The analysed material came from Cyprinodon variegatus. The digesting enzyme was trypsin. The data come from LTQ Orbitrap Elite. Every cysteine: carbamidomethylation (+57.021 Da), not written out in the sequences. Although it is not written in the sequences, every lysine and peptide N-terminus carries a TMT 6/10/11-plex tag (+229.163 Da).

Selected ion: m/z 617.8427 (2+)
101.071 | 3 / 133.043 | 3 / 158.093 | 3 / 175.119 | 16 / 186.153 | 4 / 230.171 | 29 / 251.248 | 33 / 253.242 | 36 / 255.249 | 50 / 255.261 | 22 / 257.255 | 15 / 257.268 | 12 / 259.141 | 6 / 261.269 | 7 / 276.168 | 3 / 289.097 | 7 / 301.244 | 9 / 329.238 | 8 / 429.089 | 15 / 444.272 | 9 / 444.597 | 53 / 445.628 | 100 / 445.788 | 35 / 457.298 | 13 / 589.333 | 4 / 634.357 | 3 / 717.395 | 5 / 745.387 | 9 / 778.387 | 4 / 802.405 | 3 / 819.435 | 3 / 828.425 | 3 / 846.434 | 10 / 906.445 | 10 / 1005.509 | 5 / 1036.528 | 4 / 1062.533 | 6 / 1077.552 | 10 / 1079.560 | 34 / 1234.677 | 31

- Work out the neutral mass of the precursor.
  1233.671 Da, the result of (m/z minus 1.00728) times 2.

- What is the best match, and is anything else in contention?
  VQCQTLTR [very high]

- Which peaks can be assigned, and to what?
  175.119,y1
276.168,y2
778.387,y6
906.445,y7
329.238,b1
457.298,b2
745.387,b4
846.434,b5
158.093,y1-NH3
259.141,y2-NH3
828.425,b5-H2O
301.244,a1
589.333,a3
717.395,a4
1234.677,prec
101.071,immonium Q
133.043,immonium C(cam)
230.171,cleaved tag

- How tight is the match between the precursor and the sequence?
  The calculated value is m/z 617.8424, and the resulting error is +0.5 ppm.

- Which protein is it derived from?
  Calcium binding and coiled-coil domain 2 (A0A3Q2E2Y1), residues 371 to 378.

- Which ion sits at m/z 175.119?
  The peak at m/z 175.119 comes from y1, that is, the last residue (R), charge 1+.

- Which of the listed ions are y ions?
  y1, y2, y6 and y7.